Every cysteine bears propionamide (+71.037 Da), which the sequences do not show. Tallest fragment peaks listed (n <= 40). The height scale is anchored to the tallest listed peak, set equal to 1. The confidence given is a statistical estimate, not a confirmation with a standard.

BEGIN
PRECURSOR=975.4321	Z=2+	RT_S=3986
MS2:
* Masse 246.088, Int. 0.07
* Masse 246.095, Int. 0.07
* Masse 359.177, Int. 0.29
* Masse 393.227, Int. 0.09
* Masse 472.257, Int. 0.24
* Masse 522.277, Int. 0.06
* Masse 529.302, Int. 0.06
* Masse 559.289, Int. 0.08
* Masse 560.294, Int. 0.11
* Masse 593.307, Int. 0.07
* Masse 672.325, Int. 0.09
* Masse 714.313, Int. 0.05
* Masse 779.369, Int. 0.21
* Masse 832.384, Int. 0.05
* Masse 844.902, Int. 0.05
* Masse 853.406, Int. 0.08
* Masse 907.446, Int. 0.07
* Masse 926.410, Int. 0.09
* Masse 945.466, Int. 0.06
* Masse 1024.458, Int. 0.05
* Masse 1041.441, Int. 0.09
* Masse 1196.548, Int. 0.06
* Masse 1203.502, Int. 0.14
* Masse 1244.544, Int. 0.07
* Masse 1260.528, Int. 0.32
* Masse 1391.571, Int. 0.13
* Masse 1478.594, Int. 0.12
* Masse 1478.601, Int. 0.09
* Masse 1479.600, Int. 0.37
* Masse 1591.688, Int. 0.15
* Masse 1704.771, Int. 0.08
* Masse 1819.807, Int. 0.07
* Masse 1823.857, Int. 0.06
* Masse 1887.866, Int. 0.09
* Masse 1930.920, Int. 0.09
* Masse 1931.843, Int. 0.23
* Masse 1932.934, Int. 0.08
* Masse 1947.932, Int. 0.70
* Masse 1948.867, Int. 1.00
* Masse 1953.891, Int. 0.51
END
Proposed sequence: ACLISMGYNM[+15.9949]GEAEFAR
Match confidence: 99%
Mods: oxidation on M10; Intensity explained: 35%; Cleavages seen: 10 of 16; Order taken from the database: A1-C2, Y8-N9, G11-E12, A13-E14, F15-R17
Marked peaks:
b2: 246.088
b3: 359.177
y3: 393.227
b4: 472.257
b5: 559.289
y5: 593.307
b6-H2O: 672.325
y7: 779.369
y8: 926.410
b9: 1024.458
y10: 1203.502
y11: 1260.528
y12: 1391.571
y13: 1478.601
y14: 1591.688
y15: 1704.771

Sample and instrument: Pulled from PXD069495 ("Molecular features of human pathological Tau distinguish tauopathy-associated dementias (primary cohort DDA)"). Sample source (organism): Homo sapiens. Recorded for this sample: material: cerebral cortex; clinical group: chronic traumatic encephalopathy; extract: sarkosyl-insoluble fraction. Protease for the digest: trypsin. Which instrument? timsTOF Pro.